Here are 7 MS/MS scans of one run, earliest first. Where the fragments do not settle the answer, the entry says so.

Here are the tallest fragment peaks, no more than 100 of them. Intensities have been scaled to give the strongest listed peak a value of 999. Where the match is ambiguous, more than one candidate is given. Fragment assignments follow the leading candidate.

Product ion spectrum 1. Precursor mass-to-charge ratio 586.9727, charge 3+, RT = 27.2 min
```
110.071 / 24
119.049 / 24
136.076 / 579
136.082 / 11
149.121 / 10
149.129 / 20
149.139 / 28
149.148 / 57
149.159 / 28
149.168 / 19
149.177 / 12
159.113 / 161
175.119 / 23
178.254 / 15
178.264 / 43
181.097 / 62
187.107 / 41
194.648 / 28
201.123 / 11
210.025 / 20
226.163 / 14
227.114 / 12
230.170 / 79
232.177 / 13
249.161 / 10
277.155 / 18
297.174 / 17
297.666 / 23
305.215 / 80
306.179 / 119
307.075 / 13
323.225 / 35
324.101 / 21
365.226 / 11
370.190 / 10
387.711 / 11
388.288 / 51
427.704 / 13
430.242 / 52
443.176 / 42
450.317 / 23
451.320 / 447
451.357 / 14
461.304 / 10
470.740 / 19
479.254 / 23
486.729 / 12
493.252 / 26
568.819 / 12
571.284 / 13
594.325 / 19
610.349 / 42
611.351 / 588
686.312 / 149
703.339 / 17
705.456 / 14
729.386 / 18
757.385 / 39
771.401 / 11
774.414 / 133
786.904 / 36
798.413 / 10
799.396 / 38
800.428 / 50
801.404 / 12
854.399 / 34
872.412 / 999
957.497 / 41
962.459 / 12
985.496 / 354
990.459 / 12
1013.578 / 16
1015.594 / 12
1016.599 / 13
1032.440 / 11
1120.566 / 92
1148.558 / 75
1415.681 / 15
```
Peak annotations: 136.076 = imm(Y), 159.113 = a2, 187.107 = b2, 226.163 = y1++, 249.161 = int(LY-CO), 277.155 = int(LY), 297.666 = y2-NH3++, 305.215 = intact tag, 306.179 = y2++, 324.101 = int(YC(+57.02)), 370.190 = b7-H2O++, 387.711 = y3++, 427.704 = b8-H2O++, 430.242 = b4, 443.176 = int(PTED), 451.320 = y1, 493.252 = b9++, 594.325 = y2-NH3, 611.351 = y2, 729.386 = a7, 757.385 = b7, 774.414 = y3, 786.904 = y10++, 854.399 = b8-H2O, 872.412 = b8, 957.497 = a9, 985.496 = b9, 1120.566 = a10, 1148.558 = b10
Putative IDs:
1. SVSRPTEDLYC(+57.02)K(+304.21) | near certain, 99%
Chemical formula: C69[13C]7H124N18[15N]2O25S
Measured neutral mass: 1757.896 Da
Stretches of unproven order: S1-V2, S3-R4, P5-E7

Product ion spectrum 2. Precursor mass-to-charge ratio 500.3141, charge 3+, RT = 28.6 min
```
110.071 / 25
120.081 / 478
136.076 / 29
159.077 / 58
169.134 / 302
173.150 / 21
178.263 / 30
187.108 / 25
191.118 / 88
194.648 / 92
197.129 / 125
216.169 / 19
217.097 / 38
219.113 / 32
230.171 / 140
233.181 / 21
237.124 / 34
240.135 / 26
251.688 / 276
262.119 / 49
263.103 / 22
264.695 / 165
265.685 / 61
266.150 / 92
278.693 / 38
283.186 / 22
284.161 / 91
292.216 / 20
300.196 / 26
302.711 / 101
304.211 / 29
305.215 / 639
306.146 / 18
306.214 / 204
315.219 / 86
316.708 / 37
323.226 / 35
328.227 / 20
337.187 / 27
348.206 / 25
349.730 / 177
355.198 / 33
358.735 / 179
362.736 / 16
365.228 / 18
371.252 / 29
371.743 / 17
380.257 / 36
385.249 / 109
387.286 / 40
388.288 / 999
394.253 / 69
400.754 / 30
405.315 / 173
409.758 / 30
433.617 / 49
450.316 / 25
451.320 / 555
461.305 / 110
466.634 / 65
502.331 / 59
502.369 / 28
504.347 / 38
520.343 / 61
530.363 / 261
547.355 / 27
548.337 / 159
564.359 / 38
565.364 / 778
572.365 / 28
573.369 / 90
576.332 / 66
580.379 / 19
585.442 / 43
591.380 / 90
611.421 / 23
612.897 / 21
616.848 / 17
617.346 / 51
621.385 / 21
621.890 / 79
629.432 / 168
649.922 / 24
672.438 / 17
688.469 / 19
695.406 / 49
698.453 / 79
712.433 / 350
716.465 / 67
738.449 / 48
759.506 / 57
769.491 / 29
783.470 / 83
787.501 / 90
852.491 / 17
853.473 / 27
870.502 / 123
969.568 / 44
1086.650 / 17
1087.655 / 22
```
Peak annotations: 120.081 = imm(F), 159.077 = int(SA), 169.134 = int(PV-CO), 187.108 = int(VS), 191.118 = int(AF-CO), 197.129 = int(PV), 219.113 = int(AF), 262.119 = int(FN), 265.685 = b2++, 266.150 = int(PVS-H2O), 283.186 = y2++, 284.161 = int(PVS), 305.215 = intact tag, 306.146 = int(SAF), 306.214 = b3-H2O++, 315.219 = b3++, 348.206 = y3-NH3++, 349.730 = b4-H2O++, 355.198 = int(PVSA), 358.735 = b4++, 385.249 = b5-H2O++, 394.253 = b5++, 405.315 = a1, 451.320 = y1, 502.369 = a2, 530.363 = b2, 547.355 = y2-H2O, 548.337 = y2-NH3, 565.364 = y2, 611.421 = b3-H2O, 629.432 = b3, 688.469 = a4, 695.406 = y3-NH3, 698.453 = b4-H2O, 712.433 = y3, 716.465 = b4, 759.506 = a5, 769.491 = b5-H2O, 783.470 = y4, 787.501 = b5, 852.491 = y5-H2O, 853.473 = y5-NH3, 870.502 = y5, 969.568 = y6
Putative IDs:
1. K(+304.21)PVSAFNK(+304.21) | toss-up, 50%
2. (+304.21)-KPVSAFNK(+304.21) | long shot, 35%
The doubt is over which residue is modified.
Measured neutral mass: 1497.920 Da

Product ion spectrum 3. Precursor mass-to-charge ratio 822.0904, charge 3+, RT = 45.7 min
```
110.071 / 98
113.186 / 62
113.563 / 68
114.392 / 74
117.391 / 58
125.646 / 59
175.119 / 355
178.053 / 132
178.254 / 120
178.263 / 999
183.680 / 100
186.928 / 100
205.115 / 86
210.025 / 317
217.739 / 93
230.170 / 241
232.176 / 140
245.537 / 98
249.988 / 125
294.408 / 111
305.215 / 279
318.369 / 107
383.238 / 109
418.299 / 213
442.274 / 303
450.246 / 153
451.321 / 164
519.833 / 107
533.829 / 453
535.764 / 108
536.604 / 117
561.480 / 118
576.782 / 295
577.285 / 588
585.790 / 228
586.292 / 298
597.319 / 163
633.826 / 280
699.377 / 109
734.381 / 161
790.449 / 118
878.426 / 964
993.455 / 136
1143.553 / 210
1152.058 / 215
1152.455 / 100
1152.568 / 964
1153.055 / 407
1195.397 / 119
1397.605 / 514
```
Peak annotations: 110.071 = imm(H), 175.119 = y1, 305.215 = intact tag, 450.246 = y3, 533.829 = b4++, 597.319 = y4, 878.426 = y7, 993.455 = y8, 1397.605 = y11
Putative IDs:
1. (+304.21)-SK(+304.21)NQPFC(+57.02)DGSHFFQR selected as M+1 | near certain, 99%
Chemical formula: C97[13C]14H165N27[15N]4O30S
Measured neutral mass: 2463.249 Da (M+1 peak)
Stretches of unproven order: S1-Q4, P5-C7, G9-H11, F13-Q14

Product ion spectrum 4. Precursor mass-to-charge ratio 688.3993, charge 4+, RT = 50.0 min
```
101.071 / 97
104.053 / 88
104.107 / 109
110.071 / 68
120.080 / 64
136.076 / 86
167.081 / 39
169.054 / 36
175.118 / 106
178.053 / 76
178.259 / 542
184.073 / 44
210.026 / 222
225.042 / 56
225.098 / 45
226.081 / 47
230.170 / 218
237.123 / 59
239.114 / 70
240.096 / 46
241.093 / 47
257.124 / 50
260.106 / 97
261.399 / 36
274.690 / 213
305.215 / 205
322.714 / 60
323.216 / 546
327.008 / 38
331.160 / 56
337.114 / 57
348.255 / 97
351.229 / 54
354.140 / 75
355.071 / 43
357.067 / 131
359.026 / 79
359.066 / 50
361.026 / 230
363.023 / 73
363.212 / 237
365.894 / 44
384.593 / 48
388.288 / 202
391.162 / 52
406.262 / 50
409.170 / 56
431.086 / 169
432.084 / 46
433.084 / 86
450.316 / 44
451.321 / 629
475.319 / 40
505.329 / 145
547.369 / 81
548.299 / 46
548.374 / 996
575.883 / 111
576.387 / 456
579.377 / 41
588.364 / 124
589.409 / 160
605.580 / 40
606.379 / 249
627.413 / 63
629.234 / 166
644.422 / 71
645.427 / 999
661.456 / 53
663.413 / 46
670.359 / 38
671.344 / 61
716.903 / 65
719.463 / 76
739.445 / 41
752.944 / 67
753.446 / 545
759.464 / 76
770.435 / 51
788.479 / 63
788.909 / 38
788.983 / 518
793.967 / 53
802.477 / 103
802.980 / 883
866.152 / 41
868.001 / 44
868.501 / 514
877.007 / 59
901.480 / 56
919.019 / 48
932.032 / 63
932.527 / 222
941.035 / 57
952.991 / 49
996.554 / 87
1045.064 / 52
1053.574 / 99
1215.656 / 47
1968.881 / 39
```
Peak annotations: 101.071 = imm(Q), 104.053 = imm(M), 226.081 = int(D(-18.01)Q), 257.124 = int(QQ), 260.106 = int(MQ), 274.690 = y2++, 305.215 = intact tag, 323.216 = y3++, 406.262 = b1, 451.321 = y1, 505.329 = b2, 548.374 = y2, 576.387 = b5++, 588.364 = b3-H2O, 606.379 = b3, 627.413 = y3-H2O, 645.427 = y3, 719.463 = b4, 753.446 = b8++, 759.464 = y4, 793.967 = b9-H2O++, 802.980 = b9++, 868.501 = b10++, 932.527 = b11++, 996.554 = b12++, 1045.064 = b13-NH3++, 1053.574 = b13++
Putative IDs:
1. (+304.21)-TVTIK(+304.21)ED(-18.01)QVMQQNPPK(+304.21) | toss-up, 55%
2. (+304.21)-TVTIK(+304.21)E(-18.01)DQVMQQNPPK(+304.21) | long shot, 35%
The doubt is over which residue is modified.
Measured neutral mass: 2749.568 Da

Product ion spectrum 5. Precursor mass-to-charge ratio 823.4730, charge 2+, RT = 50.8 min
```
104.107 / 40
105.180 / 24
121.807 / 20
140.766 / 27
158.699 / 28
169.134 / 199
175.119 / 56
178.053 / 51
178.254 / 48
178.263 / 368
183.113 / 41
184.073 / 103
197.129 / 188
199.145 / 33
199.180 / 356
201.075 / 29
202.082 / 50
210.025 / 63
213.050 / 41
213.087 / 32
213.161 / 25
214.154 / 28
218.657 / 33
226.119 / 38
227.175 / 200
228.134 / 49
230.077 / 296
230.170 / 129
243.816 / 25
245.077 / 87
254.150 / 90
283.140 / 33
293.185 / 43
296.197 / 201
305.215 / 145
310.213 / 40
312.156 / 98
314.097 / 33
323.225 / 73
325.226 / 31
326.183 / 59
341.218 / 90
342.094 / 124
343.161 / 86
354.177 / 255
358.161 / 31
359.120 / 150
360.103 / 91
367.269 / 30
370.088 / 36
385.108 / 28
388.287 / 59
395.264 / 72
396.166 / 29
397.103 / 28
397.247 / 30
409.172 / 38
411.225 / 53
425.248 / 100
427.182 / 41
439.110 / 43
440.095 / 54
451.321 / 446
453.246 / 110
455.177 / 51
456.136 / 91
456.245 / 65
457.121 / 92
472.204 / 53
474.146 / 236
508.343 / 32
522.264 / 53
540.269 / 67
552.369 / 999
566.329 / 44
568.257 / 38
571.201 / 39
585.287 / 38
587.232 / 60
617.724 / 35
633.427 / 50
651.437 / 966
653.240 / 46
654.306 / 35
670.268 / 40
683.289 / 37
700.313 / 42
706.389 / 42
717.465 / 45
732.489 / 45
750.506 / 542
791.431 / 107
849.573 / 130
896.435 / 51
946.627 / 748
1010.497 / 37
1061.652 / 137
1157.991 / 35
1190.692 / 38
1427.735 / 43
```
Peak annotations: 169.134 = int(PV-CO), 197.129 = int(PV), 199.145 = int(VV), 199.180 = a2, 202.082 = int(ND-CO), 213.087 = int(DP), 227.175 = b2, 228.134 = int(LN), 230.077 = int(ND), 245.077 = int(DE), 296.197 = int(PVV), 305.215 = intact tag, 312.156 = int(DPV), 341.218 = b3, 342.094 = int(DED-H2O), 343.161 = int(LND), 359.120 = int(NDE), 360.103 = int(DED), 395.264 = int(PVVV), 411.225 = int(DPVV), 451.321 = y1, 456.245 = b4, 472.204 = int(LNDE), 474.146 = int(NDED), 552.369 = y2, 568.257 = b5-NH3, 585.287 = b5, 633.427 = y3-H2O, 651.437 = y3, 683.289 = b6-NH3, 700.313 = b6, 732.489 = y4-H2O, 750.506 = y4, 849.573 = y5, 896.435 = b8, 946.627 = y6, 1061.652 = y7, 1190.692 = y8
Putative IDs:
1. LLNDEDPVVVTK(+304.21) | near certain, 99%
Chemical formula: C67[13C]7H125N15[15N]2O24
Measured neutral mass: 1644.931 Da
Stretches of unproven order: none

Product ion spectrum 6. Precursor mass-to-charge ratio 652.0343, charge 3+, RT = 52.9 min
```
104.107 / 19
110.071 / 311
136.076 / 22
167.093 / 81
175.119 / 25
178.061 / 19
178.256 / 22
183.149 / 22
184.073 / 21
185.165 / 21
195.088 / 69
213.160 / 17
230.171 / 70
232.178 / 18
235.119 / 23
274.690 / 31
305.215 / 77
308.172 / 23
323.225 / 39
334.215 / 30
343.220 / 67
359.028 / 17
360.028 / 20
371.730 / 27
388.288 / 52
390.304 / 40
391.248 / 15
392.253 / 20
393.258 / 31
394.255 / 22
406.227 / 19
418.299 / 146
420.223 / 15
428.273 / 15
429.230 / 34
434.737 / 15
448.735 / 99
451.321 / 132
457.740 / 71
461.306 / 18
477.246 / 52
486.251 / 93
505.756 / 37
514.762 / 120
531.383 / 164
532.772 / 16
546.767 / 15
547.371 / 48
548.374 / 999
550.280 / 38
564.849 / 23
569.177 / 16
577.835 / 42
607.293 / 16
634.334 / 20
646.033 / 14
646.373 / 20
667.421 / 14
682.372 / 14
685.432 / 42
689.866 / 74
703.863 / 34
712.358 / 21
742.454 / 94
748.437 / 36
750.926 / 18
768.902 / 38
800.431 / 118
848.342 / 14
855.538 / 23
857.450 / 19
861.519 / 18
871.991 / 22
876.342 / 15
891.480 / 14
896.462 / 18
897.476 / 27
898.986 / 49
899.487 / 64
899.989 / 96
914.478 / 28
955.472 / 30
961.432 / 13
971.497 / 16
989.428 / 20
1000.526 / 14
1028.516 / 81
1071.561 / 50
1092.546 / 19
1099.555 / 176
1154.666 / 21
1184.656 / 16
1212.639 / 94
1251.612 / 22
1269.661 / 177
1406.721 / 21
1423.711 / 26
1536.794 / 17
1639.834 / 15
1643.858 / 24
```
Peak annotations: none
Putative IDs: no confident match
Measured neutral mass: 1953.081 Da

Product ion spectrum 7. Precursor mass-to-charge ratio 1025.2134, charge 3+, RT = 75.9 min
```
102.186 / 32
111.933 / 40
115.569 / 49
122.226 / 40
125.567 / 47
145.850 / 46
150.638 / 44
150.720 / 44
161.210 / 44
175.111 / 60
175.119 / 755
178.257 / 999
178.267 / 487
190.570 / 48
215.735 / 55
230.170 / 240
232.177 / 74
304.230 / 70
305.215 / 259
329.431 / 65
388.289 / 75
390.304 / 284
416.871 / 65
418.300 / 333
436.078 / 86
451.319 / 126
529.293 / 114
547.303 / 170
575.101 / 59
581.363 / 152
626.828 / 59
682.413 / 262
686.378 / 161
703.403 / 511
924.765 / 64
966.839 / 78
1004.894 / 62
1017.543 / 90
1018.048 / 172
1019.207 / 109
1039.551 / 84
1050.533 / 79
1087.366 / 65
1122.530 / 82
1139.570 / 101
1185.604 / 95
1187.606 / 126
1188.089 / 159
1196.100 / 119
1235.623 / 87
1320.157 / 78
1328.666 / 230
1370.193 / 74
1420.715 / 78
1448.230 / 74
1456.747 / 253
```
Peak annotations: 175.119 = y1, 305.215 = intact tag, 390.304 = a1, 418.300 = b1, 529.293 = int(MQLR), 581.363 = b2, 626.828 = y10++, 682.413 = b3, 686.378 = y5-NH3, 703.403 = y5, 1017.543 = y14++, 1018.048 = y14++ M+1, 1019.207 = parent-NH3+++, 1039.551 = b6, 1050.533 = y8-H2O, 1122.530 = y9-NH3, 1139.570 = y9, 1185.604 = b15++, 1187.606 = y17-NH3++, 1196.100 = y17++, 1235.623 = y10-NH3, 1420.715 = y12-H2O
Putative IDs:
1. (+304.21)-IYTPMEYK(+304.21)GELASYDMQLRR selected as M+1 | very likely, 90%
Chemical formula: C125[13C]14H220N30[15N]4O39S2
Measured neutral mass: 3072.618 Da (M+1 peak)
Stretches of unproven order: P4-E6, Y7-E10, A12-D15, M16-R19

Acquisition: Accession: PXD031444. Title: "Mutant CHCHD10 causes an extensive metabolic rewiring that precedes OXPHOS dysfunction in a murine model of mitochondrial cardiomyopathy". The sample was prepared from Mus musculus. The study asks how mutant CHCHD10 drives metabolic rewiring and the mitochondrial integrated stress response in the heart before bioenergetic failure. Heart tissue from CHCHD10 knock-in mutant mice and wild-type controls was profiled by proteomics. Sample conditions: material: heart. Peptides were generated by digestion with trypsin. Acquisition: HCD on Orbitrap Fusion Lumos.